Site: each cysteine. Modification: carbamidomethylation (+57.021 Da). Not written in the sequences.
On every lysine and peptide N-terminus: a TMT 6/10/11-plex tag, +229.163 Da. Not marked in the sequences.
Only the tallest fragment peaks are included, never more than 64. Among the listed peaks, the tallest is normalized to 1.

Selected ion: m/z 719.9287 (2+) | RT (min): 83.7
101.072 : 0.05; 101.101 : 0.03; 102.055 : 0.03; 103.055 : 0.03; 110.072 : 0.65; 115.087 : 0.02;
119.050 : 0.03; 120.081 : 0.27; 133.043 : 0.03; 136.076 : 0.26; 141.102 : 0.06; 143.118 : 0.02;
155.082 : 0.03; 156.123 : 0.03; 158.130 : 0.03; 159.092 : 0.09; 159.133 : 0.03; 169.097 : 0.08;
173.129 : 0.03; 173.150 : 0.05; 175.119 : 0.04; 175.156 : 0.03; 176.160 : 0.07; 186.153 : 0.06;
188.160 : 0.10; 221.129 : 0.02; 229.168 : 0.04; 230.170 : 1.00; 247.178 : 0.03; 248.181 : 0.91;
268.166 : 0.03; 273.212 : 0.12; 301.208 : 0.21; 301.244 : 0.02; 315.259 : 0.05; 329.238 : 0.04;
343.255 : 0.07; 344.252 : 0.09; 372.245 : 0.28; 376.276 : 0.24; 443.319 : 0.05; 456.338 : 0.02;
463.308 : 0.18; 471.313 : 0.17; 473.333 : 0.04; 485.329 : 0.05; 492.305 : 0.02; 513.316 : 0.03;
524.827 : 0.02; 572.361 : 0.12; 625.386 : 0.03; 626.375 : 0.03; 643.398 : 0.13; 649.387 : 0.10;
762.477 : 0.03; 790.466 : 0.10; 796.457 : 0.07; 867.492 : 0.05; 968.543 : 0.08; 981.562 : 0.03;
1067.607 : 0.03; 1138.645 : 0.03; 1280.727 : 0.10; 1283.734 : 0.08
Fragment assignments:
376.276 y1 +K
463.308 y2 +S
649.387 y3 +W
796.457 y4 +F
867.492 y5 +A
968.543 y6 +T
1067.607 y7 +V
1138.645 y8 +A
301.208 b1 +A
372.245 b2 +A
471.313 b3 +V
572.361 b4 +T
643.398 b5 +A
790.466 b6 +F
625.386 b5-H2O
273.212 a1
344.252 a2
443.319 a3
762.477 a6
120.081 imm(F)
159.092 imm(W)
230.170 whole tag
ID: AAVTAFWSK
Probability correct: 0.99
Lower-ranked matches: none close
Explained intensity: 50%; Bond coverage: 8 of 8; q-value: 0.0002; Source protein: Hemoglobin beta (HBB, D4QBB3); Location: 8-16; Taxon: Bos taurus

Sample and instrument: Material from Bos taurus was analysed. The sample: material: serum. Enzyme used for proteolysis: trypsin. The spectra were recorded on Q Exactive.